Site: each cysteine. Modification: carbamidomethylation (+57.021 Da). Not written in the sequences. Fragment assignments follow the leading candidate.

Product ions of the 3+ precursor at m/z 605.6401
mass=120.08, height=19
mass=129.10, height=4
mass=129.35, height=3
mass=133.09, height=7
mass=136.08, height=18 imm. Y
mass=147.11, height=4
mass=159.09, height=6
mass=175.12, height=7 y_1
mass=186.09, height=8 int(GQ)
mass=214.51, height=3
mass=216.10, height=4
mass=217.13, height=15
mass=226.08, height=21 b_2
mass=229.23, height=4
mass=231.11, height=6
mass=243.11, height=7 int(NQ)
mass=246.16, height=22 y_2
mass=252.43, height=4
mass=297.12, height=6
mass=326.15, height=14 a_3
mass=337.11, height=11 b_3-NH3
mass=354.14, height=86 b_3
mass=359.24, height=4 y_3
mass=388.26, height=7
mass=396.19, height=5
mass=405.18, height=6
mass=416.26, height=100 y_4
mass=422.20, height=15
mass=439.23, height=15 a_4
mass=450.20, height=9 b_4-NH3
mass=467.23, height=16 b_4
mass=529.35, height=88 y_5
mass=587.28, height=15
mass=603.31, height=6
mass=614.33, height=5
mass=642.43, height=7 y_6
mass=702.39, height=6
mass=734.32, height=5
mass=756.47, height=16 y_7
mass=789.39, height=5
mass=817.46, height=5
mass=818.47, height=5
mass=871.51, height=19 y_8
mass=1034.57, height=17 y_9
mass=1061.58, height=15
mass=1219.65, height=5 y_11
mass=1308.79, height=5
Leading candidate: [-17.0265]-QNQIEGQYDNLLGLAR
Match probability: 99%
Modified residues: cyclisation to pyroglutamate on the N-terminus
Matched intensity: 72%
Backbone bonds with an ion: 13 of 15
Protein match: Spectrin alpha chain isoform X1 (LOC113494614, A0A7E5VKL6)
Organism: Trichoplusia ni
Neutral mass: 1813.898 Da

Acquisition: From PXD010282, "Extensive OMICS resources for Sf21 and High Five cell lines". Organisms in this study: Spodoptera frugiperda and Trichoplusia ni. The sample: strain: High Five; material: cells; extract: tryptic peptides, high pH reversed-phase prefractionated; method: MaxQuant Andromeda peak list, HCD FTMS. Proteolysis was carried out with trypsin. Fragment peaks have been charge-reduced to 1+ wherever their charge could be determined.